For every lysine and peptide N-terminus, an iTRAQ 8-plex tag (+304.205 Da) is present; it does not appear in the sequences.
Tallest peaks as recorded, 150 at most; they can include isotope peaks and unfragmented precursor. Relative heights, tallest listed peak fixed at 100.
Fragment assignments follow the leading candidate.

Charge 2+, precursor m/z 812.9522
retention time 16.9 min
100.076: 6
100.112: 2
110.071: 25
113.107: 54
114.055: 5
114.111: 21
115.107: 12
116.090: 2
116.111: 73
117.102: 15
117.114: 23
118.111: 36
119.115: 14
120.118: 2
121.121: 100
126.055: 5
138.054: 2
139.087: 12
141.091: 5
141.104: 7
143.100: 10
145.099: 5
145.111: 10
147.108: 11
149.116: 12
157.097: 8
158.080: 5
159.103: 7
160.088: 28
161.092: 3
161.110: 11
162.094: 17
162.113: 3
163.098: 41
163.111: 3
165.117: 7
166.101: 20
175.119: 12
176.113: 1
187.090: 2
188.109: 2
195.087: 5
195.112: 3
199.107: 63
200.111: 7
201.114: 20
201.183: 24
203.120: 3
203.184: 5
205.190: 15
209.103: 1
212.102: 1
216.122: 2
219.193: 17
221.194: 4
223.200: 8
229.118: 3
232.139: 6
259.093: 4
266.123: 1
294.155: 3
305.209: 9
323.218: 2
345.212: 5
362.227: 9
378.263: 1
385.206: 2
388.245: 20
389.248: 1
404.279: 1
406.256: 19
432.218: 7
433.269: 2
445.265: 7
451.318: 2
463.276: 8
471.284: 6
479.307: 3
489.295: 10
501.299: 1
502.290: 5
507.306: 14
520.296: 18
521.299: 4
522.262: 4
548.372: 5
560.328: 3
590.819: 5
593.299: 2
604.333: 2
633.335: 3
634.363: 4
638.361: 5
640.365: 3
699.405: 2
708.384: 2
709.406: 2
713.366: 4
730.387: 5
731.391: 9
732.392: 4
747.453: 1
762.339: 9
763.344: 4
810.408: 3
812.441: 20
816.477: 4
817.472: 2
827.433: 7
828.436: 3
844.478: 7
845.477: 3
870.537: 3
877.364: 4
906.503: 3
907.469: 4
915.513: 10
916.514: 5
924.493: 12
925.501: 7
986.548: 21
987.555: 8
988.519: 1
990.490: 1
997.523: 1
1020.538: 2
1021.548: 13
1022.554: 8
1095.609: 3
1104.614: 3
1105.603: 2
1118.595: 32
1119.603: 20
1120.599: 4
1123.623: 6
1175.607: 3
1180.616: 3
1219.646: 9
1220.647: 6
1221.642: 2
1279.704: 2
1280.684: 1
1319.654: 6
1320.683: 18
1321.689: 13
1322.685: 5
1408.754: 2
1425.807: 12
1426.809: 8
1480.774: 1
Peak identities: 113.107 [reporter ion], 114.111 [reporter ion], 115.107 [reporter ion], 116.111 [reporter ion], 117.102 [reporter ion], 117.114 [reporter ion], 118.111 [reporter ion], 119.115 [reporter ion], 120.118 [reporter ion], 121.121 [reporter ion], 175.119 [y1+], 378.263 [a1+], 406.256 [b1+], 479.307 [a2+], 489.295 [b2-H2O+], 507.306 [b2+], 633.335 [y5+], 713.366 [y6-NH3+], 730.387 [y6+], 810.408 [y7-NH3+], 827.433 [y7+], 828.436 [y7+ 13C], 907.469 [y8-NH3+], 924.493 [y8+], 925.501 [y8+ 13C], 1021.548 [y9+], 1022.554 [y9+ 13C], 1118.595 [y10+], 1119.603 [y10+ 13C], 1120.599 [y10+ 13C2], 1219.646 [y11+], 1220.647 [y11+ 13C], 1221.642 [y11+ 13C2]
Likeliest peptide: TTPPPPPPPTYR (confident, 99%)
Matched intensity: 40% | Measured neutral mass: 1623.890 Da | Residues the ladder does not order: P8-Y11

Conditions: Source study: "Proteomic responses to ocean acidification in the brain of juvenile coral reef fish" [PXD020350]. Sample from Acanthochromis polyacanthus. The sample: material: whole brain; time: juvenile, 5 weeks old; extract: protein, tryptic peptides, SCX fractionated; mixed channels: control and elevated CO2 (short-term, long-term, inter-generational) for sensitive and tolerant parental phenotypes. Protein cleavage by trypsin. Mass spectrometer used: Q Exactive HF.